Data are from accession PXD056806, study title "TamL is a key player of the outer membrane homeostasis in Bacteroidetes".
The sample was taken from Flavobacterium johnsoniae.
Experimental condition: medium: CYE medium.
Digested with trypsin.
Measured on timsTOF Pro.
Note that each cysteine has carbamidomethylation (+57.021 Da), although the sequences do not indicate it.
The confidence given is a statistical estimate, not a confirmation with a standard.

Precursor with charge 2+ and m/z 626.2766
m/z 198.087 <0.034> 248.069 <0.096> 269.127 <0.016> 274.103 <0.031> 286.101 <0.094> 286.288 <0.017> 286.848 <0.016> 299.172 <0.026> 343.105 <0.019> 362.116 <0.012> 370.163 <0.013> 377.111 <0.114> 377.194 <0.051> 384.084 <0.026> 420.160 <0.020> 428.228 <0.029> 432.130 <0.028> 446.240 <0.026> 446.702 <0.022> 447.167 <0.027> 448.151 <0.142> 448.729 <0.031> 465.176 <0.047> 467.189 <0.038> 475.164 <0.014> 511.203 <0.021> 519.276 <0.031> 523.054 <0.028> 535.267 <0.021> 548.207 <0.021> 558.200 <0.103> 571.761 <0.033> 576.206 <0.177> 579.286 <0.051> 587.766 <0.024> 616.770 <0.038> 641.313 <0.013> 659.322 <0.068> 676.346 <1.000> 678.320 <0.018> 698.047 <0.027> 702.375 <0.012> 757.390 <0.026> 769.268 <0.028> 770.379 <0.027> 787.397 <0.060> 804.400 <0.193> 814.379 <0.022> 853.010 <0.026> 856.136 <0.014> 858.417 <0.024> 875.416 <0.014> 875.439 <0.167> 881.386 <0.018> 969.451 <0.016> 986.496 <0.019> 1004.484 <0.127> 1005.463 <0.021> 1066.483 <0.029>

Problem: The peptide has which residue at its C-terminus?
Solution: Arginine [R].

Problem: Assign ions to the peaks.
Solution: 377.194: y3+ +MAR | 579.286: y5+ +TT | 676.346: y6+ +P | 804.400: y7+ +Q | 875.439: y8+ +A | 1004.484: y9+ +Q[+0.9840] | 248.069: b2+ +SC | 377.111: b3+ +Q[+0.9840] | 448.151: b4+ +A | 576.206: b5+ +Q | 659.322: y6-NH3+ | 858.417: y8-NH3+ | 558.200: b5-H2O+ | 548.207: a5+

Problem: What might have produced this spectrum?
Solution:
- SCQ[+0.9840]AQPTTMAR: 99%

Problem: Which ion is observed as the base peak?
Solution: mz=676.346; ion=y6+; description=the last 6 residues (PTTMAR), charge 1+

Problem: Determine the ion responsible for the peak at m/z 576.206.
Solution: The signal at m/z 576.206 is annotated b5+: the first 5 residues (SCQAQ), charge 1+.

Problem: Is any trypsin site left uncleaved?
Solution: It has none.

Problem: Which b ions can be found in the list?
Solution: b2, b3, b4 and b5.